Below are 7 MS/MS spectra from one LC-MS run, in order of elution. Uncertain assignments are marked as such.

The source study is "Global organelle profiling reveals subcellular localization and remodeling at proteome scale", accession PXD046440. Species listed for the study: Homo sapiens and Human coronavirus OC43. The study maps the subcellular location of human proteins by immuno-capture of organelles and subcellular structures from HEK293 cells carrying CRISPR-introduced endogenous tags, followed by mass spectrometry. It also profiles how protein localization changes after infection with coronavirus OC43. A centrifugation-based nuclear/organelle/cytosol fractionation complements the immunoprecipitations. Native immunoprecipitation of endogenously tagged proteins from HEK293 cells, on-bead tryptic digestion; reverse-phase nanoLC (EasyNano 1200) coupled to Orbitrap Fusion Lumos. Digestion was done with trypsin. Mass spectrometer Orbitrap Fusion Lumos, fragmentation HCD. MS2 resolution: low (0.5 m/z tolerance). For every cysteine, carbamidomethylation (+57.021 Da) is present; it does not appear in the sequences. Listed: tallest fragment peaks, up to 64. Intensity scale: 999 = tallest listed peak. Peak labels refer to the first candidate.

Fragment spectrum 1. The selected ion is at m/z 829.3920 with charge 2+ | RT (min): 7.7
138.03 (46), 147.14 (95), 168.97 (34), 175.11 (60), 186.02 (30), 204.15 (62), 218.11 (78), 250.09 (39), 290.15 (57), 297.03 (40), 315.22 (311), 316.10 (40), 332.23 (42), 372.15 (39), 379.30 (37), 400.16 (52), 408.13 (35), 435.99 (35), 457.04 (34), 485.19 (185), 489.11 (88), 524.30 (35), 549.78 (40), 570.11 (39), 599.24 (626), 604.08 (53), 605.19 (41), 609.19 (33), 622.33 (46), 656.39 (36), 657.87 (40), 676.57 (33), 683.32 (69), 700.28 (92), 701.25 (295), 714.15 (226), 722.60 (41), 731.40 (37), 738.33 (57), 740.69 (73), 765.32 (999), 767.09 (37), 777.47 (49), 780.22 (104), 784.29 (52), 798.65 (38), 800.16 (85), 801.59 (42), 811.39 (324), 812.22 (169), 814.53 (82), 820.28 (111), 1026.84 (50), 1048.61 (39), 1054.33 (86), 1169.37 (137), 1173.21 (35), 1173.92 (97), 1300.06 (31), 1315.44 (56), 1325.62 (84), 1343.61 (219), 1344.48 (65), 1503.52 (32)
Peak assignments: y1 147.14, y2 218.11, y3 315.22, y5 489.11, y6 604.08, b4 485.19, b6 656.39, b10 1054.33, b11 1169.37, b13 1343.61, y3-H2O 297.03, b5-H2O 524.30, b8-NH3 811.39, b13-H2O 1325.62, parent-H2O++ 820.28, b8-NH3 iso1 812.22, b13 iso1 1344.48
Potential peptides:
#1 RVNN[+0.9840]GNTAPEDSSPAK | likely, 80%
#2 RVN[+0.9840]NGNTAPEDSSPAK | long shot, 10%
These differ only in where the modification sits.
Organism: Homo sapiens

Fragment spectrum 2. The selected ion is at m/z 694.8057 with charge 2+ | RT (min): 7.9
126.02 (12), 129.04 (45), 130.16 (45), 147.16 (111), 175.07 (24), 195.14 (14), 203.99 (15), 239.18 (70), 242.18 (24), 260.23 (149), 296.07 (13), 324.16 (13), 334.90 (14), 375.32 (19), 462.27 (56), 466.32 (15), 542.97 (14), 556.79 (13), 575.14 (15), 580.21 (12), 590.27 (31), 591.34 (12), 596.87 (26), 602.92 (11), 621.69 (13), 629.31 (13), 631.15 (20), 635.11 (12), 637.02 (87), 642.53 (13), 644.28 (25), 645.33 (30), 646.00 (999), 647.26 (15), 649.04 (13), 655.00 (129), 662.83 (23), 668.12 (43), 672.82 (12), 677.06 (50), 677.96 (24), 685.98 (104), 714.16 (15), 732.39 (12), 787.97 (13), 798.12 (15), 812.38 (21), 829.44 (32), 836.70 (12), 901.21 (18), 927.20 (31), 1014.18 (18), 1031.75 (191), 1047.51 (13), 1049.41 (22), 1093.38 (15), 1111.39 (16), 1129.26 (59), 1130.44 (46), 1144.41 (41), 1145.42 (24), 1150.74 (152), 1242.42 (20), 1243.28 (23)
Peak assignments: y1 147.16, y2 260.23, y4 462.27, b7 812.38, y1-NH3 130.16, y2-H2O 242.18, b8-H3PO4 829.44, b11-H3PO4 1144.41, parent-H3PO4++ 646.00, parent-H2O++ 685.98, b11-H3PO4 iso1 1145.42
Potential peptides:
#1 RS[+79.9663]QTSTADSDLK | toss-up, 60%
#2 RSQTS[+79.9663]TADSDLK | long shot, 20%
#3 RSQT[+79.9663]STADSDLK | long shot, 15%
These differ only in where the modification sits.
Organism: Homo sapiens

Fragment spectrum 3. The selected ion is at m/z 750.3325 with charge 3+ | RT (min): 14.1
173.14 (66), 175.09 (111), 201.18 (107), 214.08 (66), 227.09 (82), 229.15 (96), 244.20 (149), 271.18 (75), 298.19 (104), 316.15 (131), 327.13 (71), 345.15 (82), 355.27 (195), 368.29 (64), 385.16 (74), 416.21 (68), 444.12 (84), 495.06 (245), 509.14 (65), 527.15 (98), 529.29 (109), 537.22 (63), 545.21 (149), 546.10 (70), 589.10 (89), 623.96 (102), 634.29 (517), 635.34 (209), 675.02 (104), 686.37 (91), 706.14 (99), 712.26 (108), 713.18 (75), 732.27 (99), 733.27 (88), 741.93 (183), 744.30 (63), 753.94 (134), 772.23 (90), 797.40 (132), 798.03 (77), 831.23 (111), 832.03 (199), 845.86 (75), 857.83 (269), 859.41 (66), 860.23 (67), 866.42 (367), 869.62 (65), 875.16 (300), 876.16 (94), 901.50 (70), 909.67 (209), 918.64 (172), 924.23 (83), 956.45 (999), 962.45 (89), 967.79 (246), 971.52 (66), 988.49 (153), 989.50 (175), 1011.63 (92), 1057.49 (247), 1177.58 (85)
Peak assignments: y1 175.09, y5 634.29, y8 988.49, y14++ 797.40, y16++ 924.23, y17++ 967.79, b4 229.15, b5 316.15, b10 831.23, b10++ 416.21, y8-NH3 971.52, y16-H3PO4++ 875.16, y17-H3PO4++ 918.64, b5-H2O 298.19, b6-H2O 385.16, y5 iso1 635.34
Potential peptides:
#1 GGGGSSSS[+79.9663]SSELSTPEKPPHQR | long shot, 30%
#2 GGGGSSS[+79.9663]SSSELSTPEKPPHQR | long shot, 25%
#3 GGGGSSSSS[+79.9663]SELSTPEKPPHQR | long shot, 15%
#4 GGGGSSSSSS[+79.9663]ELSTPEKPPHQR | long shot, 10%
These differ only in where the modification sits.

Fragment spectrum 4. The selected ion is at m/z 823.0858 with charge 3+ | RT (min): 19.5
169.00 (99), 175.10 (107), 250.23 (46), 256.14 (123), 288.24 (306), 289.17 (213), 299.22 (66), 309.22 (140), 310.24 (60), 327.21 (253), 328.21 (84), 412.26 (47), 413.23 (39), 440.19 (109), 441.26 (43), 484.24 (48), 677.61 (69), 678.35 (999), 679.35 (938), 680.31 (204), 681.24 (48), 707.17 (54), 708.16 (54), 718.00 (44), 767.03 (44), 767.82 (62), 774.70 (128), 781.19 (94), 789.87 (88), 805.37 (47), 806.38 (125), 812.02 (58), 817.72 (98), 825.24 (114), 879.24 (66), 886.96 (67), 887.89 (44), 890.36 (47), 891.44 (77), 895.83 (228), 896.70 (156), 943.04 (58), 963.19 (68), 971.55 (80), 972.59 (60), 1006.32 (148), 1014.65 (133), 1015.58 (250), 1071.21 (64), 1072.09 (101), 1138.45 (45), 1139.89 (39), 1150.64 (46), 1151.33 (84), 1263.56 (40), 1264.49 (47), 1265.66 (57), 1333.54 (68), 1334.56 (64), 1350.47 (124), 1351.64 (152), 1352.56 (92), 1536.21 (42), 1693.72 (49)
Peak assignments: y1 175.10, y2 288.24, y4 484.24, y6 678.35, y8 890.36, y19++ 1014.65, y20++ 1071.21, b2 169.00, b3 256.14, b4 327.21, b5 440.19, b16++ 789.87, b18++ 895.83, b4-H2O 309.22, a4 299.22, a5 412.26, b5 iso1 441.26
Potential peptides:
#1 PASAISGQNNNHSGNKPDPPPVLR | very likely, 90%
Calculated mass: 2466.2364 Da | Backbone bonds with an ion: 9 of 23 | Organism: Homo sapiens

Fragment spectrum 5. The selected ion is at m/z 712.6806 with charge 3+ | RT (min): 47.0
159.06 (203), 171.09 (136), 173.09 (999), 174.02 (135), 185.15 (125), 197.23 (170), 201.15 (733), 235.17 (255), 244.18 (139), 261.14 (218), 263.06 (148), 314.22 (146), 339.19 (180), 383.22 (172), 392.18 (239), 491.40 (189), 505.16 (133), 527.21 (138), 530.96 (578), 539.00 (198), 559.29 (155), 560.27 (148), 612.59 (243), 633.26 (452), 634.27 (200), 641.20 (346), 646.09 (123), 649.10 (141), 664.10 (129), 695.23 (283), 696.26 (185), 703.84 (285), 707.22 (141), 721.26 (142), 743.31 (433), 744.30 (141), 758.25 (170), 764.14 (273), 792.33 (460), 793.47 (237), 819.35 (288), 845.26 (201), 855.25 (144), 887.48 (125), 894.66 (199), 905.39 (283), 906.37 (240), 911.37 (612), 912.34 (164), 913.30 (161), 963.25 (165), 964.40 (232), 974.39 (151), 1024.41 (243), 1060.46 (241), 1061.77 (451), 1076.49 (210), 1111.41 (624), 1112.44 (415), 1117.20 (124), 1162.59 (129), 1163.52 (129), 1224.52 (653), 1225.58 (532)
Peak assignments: y3 261.14, y4 392.18, y5 505.16, y7 633.26, y8 819.35, y9 906.37, y11 1060.46, y11++ 530.96, b2 235.17, b8 721.26, b9 792.33, b10 905.39, b12 1076.49, b12++ 539.00, b10-H2O 887.48, b16-H2O++ 743.31, y12++ or y6-NH3 559.29, W immonium 159.06, y7 iso1 634.27, b9 iso1 793.47
Potential peptides:
#1 HPSLN[+0.9840]GGGALNGPGSWGALMGGK | very likely, 90%
Calculated mass: 2135.0218 Da | Backbone bonds with an ion: 11 of 22 | Organism: Homo sapiens

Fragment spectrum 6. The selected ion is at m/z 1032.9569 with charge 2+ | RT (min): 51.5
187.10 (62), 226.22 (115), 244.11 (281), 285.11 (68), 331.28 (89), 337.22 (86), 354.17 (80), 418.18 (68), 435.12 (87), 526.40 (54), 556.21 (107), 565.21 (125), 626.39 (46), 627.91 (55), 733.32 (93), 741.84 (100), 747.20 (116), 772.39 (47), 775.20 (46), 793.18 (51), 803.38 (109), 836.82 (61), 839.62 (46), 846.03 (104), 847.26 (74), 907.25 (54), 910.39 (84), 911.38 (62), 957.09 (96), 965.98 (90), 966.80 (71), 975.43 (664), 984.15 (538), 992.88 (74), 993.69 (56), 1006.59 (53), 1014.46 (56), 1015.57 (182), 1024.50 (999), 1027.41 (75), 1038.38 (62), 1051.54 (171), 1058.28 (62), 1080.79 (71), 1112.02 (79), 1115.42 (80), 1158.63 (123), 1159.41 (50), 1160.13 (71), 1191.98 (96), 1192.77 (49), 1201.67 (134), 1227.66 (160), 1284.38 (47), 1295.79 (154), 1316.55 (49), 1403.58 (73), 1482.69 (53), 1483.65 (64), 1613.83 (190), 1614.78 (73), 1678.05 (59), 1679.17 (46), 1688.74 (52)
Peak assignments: y2 244.11, y3 331.28, y4 418.18, y5 565.21, y9 1038.38, y10 1201.67, y11 1316.55, y12 1403.58, y14 1613.83, b2 285.11, b8 1027.41, b9 1158.63, y2-H2O 226.22, b3-H3PO4 354.17, b3-NH3 435.12, b12-H2O 1482.69, b12-NH3 1483.65, parent-H3PO4++ 984.15, y14 iso1 1614.78
Potential peptides:
#1 QRS[+79.9663]PLSDYMNLDFSSPK | very likely, 95%
Calculated mass: 2063.9024 Da | Backbone bonds with an ion: 11 of 16 | Organism: Homo sapiens

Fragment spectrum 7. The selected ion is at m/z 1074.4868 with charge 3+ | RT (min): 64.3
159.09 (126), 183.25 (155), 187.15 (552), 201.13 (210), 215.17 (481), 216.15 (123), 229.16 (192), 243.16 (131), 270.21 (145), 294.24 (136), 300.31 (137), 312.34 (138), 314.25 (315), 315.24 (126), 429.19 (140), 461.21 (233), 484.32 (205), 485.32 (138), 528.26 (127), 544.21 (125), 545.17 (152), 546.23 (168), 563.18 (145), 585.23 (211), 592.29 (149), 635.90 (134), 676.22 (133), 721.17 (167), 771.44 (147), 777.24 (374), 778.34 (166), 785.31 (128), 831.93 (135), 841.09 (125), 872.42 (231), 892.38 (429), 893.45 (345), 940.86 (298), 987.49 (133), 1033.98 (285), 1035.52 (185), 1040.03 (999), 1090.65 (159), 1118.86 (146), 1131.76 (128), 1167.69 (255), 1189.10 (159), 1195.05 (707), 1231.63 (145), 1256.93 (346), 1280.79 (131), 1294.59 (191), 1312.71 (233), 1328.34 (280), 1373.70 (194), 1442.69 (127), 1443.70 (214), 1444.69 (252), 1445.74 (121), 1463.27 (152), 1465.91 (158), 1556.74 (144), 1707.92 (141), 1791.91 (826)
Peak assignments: no ion series assigned
Potential peptides: not identified